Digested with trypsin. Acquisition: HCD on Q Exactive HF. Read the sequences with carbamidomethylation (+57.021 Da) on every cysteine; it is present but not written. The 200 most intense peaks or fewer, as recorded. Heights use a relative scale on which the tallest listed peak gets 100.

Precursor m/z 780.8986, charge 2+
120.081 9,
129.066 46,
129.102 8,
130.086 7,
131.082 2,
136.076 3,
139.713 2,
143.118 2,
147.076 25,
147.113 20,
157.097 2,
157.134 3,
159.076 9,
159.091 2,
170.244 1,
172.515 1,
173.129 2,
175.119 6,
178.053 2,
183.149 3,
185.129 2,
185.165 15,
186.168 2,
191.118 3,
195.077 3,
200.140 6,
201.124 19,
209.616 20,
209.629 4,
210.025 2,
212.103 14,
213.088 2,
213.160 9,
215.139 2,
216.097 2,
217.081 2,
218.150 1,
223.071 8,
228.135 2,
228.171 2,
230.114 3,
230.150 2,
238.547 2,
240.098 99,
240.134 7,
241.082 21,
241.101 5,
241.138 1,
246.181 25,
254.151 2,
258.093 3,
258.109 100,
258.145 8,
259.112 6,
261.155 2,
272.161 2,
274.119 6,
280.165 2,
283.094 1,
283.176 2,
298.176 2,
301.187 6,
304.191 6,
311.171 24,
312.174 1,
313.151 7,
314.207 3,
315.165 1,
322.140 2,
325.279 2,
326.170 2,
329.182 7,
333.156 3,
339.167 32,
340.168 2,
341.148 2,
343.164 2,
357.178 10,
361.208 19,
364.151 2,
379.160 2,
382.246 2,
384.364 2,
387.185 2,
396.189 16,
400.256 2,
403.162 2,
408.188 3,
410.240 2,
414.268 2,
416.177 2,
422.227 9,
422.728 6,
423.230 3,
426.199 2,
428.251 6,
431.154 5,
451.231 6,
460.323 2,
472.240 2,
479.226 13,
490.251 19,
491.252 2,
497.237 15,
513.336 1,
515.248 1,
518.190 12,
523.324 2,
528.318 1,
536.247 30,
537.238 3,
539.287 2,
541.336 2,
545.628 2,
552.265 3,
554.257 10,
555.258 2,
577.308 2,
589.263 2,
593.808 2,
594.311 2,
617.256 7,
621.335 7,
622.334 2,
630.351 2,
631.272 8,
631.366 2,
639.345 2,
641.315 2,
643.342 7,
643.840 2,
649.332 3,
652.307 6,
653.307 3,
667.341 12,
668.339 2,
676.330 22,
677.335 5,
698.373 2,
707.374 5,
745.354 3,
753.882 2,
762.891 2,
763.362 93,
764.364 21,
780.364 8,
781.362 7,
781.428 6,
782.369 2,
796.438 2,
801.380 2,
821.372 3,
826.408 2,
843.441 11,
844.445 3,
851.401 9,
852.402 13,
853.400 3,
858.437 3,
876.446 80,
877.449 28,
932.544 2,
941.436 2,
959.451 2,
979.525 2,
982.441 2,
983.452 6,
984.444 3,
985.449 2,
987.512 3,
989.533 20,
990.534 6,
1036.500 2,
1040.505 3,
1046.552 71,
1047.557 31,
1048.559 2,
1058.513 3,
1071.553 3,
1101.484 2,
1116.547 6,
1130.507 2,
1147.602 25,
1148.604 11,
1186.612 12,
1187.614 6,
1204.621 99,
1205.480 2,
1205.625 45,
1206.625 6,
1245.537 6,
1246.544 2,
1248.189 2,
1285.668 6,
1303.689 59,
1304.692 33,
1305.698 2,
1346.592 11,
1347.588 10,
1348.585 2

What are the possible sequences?
EQVGTGIISWEDVK (0.99)

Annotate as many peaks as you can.
129.102: y1-H2O, 130.086: y1-NH3, 131.082: GT-CO internal, 147.113: y1, 157.097: VG internal, 159.076: GT internal, 159.091: immonium W, 173.129: IS-CO internal, 200.140: QV-CO internal, 201.124: IS internal, 216.097: GTG internal, 228.135: QV internal, 228.171: y2-H2O, 230.114: a2, 240.098: b2-H2O, 240.134: VGT-H2O internal, 241.082: b2-NH3, 241.101: b2-H2O iso1, 241.138: VGT-H2O internal iso1, 246.181: y2, 254.151: TGI-H2O internal, 258.109: b2, 258.145: VGT internal, 259.112: b2 iso1, 272.161: TGI internal, 274.119: SW internal, 315.165: VGTG internal, 329.182: a3, 339.167: b3-H2O, 340.168: b3-H2O iso1, 357.178: b3, 361.208: y3, 396.189: b4-H2O, 403.162: SWE internal, 431.154: WED internal, 472.240: y4-H2O, 490.251: y4, 491.252: y4 iso1, 497.237: b5-H2O, 515.248: b5, 518.190: SWED internal, 554.257: b6-H2O, 555.258: b6-H2O iso1, 593.808: y11-H2O²⁺, 594.311: y11-H2O²⁺ iso1, 643.342: y12-H2O²⁺, 643.840: y12-H2O²⁺ iso1, 667.341: b7-H2O, 668.339: b7-H2O iso1, 676.330: y5, 677.335: y5 iso1, 707.374: y13-H2O²⁺, 745.354: y6-H2O, 763.362: y6, 764.364: y6 iso1, 858.437: y7-H2O, 876.446: y7, 877.449: y7 iso1, 989.533: y8, 990.534: y8 iso1, 1046.552: y9, 1047.557: y9 iso1, 1048.559: y9 iso2, 1071.553: b10, 1147.602: y10, 1148.604: y10 iso1, 1186.612: y11-H2O, 1187.614: y11-H2O iso1, 1204.621: y11, 1205.625: y11 iso1, 1206.625: y11 iso2, 1285.668: y12-H2O, 1303.689: y12, 1304.692: y12 iso1, 1305.698: y12 iso2
Likely interfering peptide: VITDFMAQGGDFTR (2+), giving 175.119: y1, 213.160: b2, 314.207: b3, 652.307: y6, 780.364: y7, 851.401: y8, 982.441: y9